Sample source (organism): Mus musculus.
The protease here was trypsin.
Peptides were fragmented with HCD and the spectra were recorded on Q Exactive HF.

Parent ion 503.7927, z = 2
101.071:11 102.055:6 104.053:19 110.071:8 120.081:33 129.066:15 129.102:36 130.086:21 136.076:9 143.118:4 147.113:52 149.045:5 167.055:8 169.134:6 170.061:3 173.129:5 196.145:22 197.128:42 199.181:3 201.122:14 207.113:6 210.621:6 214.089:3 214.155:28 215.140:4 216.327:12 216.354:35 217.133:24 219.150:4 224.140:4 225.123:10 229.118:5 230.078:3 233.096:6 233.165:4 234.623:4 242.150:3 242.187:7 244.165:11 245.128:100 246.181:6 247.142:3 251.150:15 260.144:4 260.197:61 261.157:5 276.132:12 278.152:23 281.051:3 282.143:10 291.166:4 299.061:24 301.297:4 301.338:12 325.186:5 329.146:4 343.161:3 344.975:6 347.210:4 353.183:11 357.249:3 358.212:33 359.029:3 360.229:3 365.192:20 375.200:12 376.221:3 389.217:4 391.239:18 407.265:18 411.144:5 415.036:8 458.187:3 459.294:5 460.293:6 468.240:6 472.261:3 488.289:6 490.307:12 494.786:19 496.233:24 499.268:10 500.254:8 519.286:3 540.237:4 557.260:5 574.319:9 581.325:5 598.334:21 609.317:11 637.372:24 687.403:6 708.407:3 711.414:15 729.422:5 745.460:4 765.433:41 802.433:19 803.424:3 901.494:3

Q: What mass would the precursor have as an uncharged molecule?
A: A neutral mass of 1005.571 Da follows from (m/z − 1.00728) × 2.

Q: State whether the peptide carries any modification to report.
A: No, none to report.

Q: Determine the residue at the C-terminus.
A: Residue: lysine (K).

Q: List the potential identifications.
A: QIGAFVLMK
ID confidence: 99%

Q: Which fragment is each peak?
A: 147.113 is y1, 278.152 is y2, 391.239 is y3, 490.307 is y4, 637.372 is y5, 708.407 is y6, 765.433 is y7, 242.150 is b2, 729.422 is b7, 129.102 is y1-H2O, 130.086 is y1-NH3, 260.144 is y2-H2O, 224.140 is b2-H2O, 225.123 is b2-NH3, 282.143 is b3-NH3, 353.183 is b4-NH3, 499.268 is b5-H2O, 500.254 is b5-NH3, 598.334 is b6-H2O, 711.414 is b7-H2O, 101.071 is a1, 214.155 is a2, 494.786 is prec-H2O++, 276.132 is int GAF, 360.229 is int FVL, 375.200 is int GAFV, 389.217 is int IGAF, 104.053 is imm(M), 120.081 is imm(F)